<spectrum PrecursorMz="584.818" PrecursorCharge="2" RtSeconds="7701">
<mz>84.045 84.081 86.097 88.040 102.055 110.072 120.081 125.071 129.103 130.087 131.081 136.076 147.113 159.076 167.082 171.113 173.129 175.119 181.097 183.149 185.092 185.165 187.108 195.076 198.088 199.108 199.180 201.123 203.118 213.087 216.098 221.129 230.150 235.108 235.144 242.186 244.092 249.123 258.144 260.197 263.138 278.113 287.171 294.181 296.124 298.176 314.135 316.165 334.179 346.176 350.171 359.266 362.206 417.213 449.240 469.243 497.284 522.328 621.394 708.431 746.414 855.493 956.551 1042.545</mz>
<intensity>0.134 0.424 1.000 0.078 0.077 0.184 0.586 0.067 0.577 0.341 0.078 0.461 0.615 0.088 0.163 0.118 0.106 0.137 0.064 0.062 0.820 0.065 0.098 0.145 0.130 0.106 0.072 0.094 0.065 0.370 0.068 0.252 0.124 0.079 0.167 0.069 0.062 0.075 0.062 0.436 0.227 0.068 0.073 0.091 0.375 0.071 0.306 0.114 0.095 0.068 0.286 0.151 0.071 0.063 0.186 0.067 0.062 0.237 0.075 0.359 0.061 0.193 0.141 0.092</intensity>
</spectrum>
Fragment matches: Imm-K-NH3 = 84.08 | Imm-L/I = 86.10 | a_1+ = 88.04 | Imm-F = 120.08 | y_1-H2O+ = 129.10 | y_1-NH3+ = 130.09 | Imm-Y = 136.08 | y_1+ = 147.11 | internal PT-CO = 171.11 | internal PT-H2O = 181.10 | a_2+ = 185.09 | internal SV = 187.11 | b_2-H2O+ = 195.08 | internal PT = 199.11 | b_2+ = 213.09 | internal TF-CO = 221.13 | internal FS = 235.11 | internal VY-CO = 235.14 | y_2-H2O+ = 242.19 | internal TF = 249.12 | y_2+ = 260.20 | internal VY = 263.14 | b_3-H2O+ = 296.12 | b_3+ = 314.14 | internal FSV-H2O = 316.17 | internal FSV = 334.18 | internal PTF = 346.18 | internal SVY = 350.17 | y_3+ = 359.27 | internal VYV = 362.21 | internal SVYV = 449.24 | y_4+ = 522.33 | y_5+ = 621.39 | y_6+ = 708.43 | y_7+ = 855.49 | y_8+ = 956.55
Top hit: DPTFSVYVLK
Probability: 99%
PTMs: none
Formula: C56H85N11O16
Bonds covered: 8 of 9
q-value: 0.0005

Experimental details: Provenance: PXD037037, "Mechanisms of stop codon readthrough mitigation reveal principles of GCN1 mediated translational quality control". The study covers Caenorhabditis elegans and Homo sapiens. Protease: trypsin. MS instrument: Q Exactive HF | fragmentation: HCD.